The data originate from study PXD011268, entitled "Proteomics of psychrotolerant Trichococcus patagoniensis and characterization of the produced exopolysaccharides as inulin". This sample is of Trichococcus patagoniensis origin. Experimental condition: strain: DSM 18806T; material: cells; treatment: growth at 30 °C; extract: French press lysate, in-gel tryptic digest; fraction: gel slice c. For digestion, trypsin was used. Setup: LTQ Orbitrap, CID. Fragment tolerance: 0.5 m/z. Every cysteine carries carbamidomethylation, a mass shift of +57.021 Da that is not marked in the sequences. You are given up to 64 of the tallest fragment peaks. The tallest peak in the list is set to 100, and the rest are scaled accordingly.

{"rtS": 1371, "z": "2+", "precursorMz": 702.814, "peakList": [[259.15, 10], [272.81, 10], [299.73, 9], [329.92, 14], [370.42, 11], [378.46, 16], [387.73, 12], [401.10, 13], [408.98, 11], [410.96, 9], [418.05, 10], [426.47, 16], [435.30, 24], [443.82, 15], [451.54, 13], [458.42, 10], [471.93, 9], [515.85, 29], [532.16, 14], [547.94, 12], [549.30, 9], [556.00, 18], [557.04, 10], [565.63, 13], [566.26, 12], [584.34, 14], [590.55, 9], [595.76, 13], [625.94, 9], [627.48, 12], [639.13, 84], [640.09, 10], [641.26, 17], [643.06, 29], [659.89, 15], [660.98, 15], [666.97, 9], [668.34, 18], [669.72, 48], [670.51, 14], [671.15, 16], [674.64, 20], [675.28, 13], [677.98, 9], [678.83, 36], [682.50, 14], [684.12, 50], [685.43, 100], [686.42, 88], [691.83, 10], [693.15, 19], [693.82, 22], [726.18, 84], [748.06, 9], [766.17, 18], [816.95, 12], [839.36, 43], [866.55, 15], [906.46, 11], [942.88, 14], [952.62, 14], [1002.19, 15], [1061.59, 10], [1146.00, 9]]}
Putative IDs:
  GTEDYISGM[+15.9949]IM[+15.9949]R [99%]
Chemical formula: C57H93N15O22S2
Calculated monoisotopic mass: 1403.6061 Da
Matched intensity: 26%
Cleavages seen: 5 of 11
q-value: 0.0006
Protein match: Protein translocase subunit SecY (secY, A0A2T5IP83)
Location: 355-366
Taxon: Trichococcus patagoniensis
Neutral mass: 1403.613 Da
Annotated peaks:
y3-NH3	418.05
y3	435.30
b5-H2O	547.94
b5	566.26
y5	639.13
y5 isotope	640.09
p-H2O 2+	693.82
y6	726.18
b7	766.17
y7	839.36
y8	1002.19